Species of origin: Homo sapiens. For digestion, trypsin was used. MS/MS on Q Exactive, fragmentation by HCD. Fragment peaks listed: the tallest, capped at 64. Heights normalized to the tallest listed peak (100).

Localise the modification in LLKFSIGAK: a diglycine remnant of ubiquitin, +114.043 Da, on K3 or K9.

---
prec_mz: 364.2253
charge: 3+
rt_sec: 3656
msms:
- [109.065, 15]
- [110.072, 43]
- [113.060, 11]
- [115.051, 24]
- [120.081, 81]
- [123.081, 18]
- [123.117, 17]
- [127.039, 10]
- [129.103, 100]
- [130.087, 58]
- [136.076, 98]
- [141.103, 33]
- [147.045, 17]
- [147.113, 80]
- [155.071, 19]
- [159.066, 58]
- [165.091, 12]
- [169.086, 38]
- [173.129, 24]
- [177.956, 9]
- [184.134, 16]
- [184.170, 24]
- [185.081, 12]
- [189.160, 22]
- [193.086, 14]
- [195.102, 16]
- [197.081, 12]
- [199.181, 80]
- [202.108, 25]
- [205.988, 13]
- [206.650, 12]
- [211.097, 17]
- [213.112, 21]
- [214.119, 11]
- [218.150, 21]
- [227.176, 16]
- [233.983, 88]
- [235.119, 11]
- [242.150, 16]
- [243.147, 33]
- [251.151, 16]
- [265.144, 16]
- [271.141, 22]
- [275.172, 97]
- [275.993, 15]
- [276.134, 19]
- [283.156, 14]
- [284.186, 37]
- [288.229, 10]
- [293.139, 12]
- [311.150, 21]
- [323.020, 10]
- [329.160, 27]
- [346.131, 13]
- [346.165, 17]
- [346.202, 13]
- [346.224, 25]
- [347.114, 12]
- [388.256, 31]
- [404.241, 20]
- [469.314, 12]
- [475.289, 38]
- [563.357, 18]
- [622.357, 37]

The ion evidence from y1+ at 147.113, y3+ at 275.172 and y5+ at 475.289 matches a modified K3 and not a modification on K9. The peptide is LLK(+114.04)FSIGAK; the site is K3.

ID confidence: 0.99
Marked peaks: 147.113 is y1+ +K; 218.150 is y2+ +A; 275.172 is y3+ +G; 388.256 is y4+ +I; 475.289 is y5+ +S; 622.357 is y6+ +F; 227.176 is b2+ +LL; 469.314 is b3+ +K(+114.04); 129.103 is y1-H2O+; 130.087 is y1-NH3+; 199.181 is a2+; 242.150 is internal IGA; 120.081 is immonium F